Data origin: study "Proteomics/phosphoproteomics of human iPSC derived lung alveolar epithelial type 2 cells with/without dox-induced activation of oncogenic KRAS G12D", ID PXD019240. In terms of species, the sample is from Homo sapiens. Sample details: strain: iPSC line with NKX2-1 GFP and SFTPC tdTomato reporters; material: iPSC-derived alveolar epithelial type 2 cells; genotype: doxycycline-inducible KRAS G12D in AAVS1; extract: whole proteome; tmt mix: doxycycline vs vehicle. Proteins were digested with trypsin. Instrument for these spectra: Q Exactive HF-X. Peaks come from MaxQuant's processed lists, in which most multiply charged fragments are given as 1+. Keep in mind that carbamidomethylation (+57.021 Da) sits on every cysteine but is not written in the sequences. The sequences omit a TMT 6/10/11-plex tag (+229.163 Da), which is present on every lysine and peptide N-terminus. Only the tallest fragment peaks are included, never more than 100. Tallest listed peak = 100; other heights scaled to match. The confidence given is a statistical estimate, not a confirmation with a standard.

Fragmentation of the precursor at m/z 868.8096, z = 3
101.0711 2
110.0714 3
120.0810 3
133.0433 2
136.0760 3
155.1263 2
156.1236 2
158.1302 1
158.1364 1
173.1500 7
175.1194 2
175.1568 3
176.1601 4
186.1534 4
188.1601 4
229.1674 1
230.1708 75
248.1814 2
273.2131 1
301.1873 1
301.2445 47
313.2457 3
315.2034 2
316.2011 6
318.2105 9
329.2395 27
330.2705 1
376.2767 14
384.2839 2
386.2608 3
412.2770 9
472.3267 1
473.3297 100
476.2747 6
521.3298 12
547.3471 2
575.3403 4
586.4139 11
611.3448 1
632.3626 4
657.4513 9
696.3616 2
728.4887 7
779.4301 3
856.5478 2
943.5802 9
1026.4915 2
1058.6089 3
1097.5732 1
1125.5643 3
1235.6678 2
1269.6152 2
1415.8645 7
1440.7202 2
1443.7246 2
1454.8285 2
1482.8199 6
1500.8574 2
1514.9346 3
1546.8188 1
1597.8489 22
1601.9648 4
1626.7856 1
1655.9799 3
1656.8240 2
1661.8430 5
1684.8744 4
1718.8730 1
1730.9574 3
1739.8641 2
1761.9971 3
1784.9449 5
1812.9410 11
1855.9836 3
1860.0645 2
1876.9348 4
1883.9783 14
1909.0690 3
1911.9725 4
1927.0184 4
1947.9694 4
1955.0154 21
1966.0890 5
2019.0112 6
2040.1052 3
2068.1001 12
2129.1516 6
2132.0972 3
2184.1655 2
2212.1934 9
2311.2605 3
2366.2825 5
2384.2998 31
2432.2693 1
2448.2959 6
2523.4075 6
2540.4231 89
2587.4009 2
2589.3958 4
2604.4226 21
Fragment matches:
y1 +K 376.28
y2 +P 473.33
y3 +L 586.41
y4 +A 657.45
y5 +A 728.49
y6 +Q 856.55
y7 +S 943.58
y8 +D 1058.61
y9 +K 1415.86
y10 +V 1514.93
y11 +S 1601.96
y12 +C 1762.00
y13 +F 1909.07
y14 +G 1966.09
y15 +Y 2129.15
b1 +V 329.24
b2 +M[Oxidation] 476.27
b4 +YG 696.36
b9 1546.82
b10 +D 1661.84
b12 +SQ 1876.93
b13 +A 1947.97
b14 +A 2019.01
b15 +L 2132.10
y16-CH4SO 2212.19
b2-CH4SO 412.28
b3-CH4SO 575.34
b4-CH4SO 632.36
b5-CH4SO 779.43
b7-CH4SO 1026.49
b8-CH4SO 1125.56
b9-CH4SO 1482.82
b10-CH4SO 1597.85
b11-CH4SO 1684.87
b12-CH4SO 1812.94
b13-CH4SO 1883.98
b14-CH4SO 1955.02
b15-CH4SO 2068.10
a1 301.24
a3 611.34
prec 2604.42
immonium Q 101.07
immonium F 120.08
immonium C(cam) 133.04
immonium Y 136.08
cleaved tag 230.17
Best candidate: VM[Oxidation]YGFCSVKDSQAALPK (prob. 99%)
PTMs: oxidation on M2
Calculated mass: 2603.4060 Da
Mass error: +0.4 ppm
Intensity explained: 65%
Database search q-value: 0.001
Protein: Drebrin (DBN1, Q16643)
Species: Homo sapiens